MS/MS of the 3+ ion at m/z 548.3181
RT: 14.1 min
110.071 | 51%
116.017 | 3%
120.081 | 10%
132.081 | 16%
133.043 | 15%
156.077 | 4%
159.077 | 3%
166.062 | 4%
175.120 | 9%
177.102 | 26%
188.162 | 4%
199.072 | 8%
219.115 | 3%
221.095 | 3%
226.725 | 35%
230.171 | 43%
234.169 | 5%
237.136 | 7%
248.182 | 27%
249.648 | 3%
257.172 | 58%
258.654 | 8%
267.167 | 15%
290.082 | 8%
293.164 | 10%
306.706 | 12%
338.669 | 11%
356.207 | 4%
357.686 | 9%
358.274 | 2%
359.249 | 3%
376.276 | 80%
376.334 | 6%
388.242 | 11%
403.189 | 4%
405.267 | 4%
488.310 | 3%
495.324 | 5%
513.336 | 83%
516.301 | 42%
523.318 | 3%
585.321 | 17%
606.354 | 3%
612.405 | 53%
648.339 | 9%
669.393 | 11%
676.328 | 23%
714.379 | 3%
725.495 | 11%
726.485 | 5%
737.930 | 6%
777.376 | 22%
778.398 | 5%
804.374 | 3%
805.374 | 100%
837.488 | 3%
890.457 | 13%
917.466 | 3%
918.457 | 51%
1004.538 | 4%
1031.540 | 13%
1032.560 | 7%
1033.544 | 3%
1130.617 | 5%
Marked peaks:
mz,ion
376.276,y1 +K(+229.16)
513.336,y2 +H
257.172,y2(2+)
612.405,y3 +V
306.706,y3(2+)
725.495,y4 +I
388.242,b2 +(+229.16)-GT
516.301,b3 +Q
676.328,b4 +C(+57.02)
805.374,b5 +E
918.457,b6 +L
1031.540,b7 +I
1130.617,b8 +V
359.249,y1-NH3
495.324,y2-H2O
648.339,a4
777.376,a5
890.457,a6
237.136,internal VH
290.082,internal C(+57.02)E
110.071,immonium H
133.043,immonium C(cam)
230.171,whole tag
1032.560,b7 isotope
Suggested sequence: (+229.16)-GTQC(+57.02)ELIVHK(+229.16)
Confidence in the match: 90%
Precursor mass error: +2.8 ppm
Matched intensity: 70%
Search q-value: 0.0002
Precursor neutral mass: 1641.932 Da
Residues the ladder does not order: G1-T2

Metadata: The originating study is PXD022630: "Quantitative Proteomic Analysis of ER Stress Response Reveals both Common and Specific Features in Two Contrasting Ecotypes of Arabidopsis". The sample analysed here came from Arabidopsis thaliana. The sample: material: whole seedlings. Protein cleavage by trypsin. Mass spectrometer: Q Exactive. Fragmentation method: HCD.